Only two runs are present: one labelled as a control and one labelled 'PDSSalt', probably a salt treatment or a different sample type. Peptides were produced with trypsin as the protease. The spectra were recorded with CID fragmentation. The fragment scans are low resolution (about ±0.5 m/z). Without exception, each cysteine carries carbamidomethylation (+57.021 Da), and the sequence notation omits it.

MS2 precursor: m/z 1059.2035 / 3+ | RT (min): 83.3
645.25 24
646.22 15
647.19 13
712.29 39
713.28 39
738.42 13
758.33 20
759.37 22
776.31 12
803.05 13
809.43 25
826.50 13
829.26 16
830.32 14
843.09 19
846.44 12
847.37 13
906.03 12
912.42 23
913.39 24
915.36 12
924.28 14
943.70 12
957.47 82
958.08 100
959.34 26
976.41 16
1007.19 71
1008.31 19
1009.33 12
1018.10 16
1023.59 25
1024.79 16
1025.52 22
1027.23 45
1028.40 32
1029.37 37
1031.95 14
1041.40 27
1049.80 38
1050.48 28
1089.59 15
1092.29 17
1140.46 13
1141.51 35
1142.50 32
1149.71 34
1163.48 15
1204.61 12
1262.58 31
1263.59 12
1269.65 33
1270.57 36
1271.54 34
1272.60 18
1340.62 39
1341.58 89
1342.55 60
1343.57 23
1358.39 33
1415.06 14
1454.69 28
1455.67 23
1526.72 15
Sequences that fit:
- YAIICQEN(+0.98)GLVPIVEPEILVDGPHDIDR (0.85)
Mods: deamidation on N8; Formula: C141H223N35O46S; Explained intensity: 31%; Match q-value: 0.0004
Peak identities: 738.42 y13++ | 803.05 y14++ | 809.43 y7+ | 906.03 y24+++ | 924.28 y8+ | 943.70 y25+++ | 957.47 y17++ | 976.41 b8-NH3+ | 1007.19 y18++ | 1023.59 y9+ | 1024.79 y9+ isotope | 1050.48 b9+ | 1092.29 y20++ | 1149.71 y21++ | 1163.48 b10+ | 1262.58 b11+ | 1263.59 b11+ isotope | 1358.39 y24++ | 1415.06 y25++ | 1454.69 b13-H2O+ | 1455.67 b13-H2O+ isotope